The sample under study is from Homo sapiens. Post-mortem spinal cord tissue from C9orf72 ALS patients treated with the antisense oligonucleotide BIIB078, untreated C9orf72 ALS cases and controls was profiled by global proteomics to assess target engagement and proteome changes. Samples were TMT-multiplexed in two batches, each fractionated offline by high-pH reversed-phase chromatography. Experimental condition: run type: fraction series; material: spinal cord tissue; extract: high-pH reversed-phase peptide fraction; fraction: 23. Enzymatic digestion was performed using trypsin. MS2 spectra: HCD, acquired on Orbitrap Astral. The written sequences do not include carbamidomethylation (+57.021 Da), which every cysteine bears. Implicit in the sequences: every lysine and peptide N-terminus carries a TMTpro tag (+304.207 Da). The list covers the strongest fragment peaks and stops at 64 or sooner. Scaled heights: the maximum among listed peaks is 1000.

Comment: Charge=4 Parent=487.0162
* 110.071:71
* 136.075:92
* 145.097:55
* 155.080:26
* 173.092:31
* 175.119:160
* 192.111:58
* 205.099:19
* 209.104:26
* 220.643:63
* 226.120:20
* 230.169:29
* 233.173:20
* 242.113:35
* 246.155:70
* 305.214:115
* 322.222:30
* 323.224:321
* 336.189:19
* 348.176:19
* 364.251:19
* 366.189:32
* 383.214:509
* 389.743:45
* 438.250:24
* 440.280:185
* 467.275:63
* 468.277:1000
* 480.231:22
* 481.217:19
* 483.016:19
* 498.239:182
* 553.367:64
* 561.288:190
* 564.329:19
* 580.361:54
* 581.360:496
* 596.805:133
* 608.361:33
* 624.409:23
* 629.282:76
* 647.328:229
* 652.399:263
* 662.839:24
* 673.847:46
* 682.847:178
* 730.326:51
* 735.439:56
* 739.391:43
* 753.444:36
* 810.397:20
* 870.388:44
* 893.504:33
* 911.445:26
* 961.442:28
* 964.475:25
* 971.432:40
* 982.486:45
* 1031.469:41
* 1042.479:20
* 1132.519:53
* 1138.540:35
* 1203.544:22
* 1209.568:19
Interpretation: YLRAAAGGTRGSN(-nh3)HAR
Est. probability: 0.60
Measured neutral mass: 1944.036 Da
Peak identities: {"110.071": "immonium H", "136.075": "immonium Y", "175.119": "y1", "192.111": "y3++", "209.104": "HA internal", "246.155": "y2", "305.214": "intact tag", "366.189": "y3-NH3", "383.214": "y3", "467.275": "b6-NH3++", "468.277": "b1", "480.231": "y4", "498.239": "y10++", "553.367": "a2", "581.360": "b2", "673.847": "y14-H2O++", "682.847": "y14++", "739.391": "y15++"}